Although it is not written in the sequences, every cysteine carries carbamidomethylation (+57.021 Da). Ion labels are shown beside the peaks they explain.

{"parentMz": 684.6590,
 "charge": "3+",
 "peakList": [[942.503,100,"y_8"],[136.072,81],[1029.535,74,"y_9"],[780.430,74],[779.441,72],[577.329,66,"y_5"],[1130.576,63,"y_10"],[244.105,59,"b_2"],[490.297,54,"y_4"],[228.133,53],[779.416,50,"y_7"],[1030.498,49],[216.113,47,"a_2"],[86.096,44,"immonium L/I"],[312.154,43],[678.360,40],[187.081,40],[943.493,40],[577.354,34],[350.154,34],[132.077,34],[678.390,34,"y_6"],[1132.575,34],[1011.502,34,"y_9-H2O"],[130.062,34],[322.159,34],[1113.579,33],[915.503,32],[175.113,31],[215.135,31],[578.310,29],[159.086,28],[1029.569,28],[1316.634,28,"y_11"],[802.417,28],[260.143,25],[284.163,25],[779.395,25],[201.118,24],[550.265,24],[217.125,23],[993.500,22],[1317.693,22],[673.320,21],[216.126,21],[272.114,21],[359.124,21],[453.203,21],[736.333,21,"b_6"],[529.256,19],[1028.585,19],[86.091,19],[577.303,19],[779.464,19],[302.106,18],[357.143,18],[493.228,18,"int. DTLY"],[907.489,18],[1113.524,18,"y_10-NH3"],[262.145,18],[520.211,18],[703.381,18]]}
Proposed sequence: GWDTLYWTSYTTSTITR - 99%
Mods: none | Calculated mass: 2050.9636 Da | Precursor mass error: -4.1 ppm | Bonds covered: 9 of 16 | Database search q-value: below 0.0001 | Source protein: Prolow-density lipoprotein receptor-related protein 1 (LRP1, Q07954) | Position in protein: 2293-2309 | Organism: Homo sapiens | Observed mass: 2050.955 Da

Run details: Derived from Homo sapiens. Enzyme: trypsin. Instrument of acquisition: TripleTOF 5600.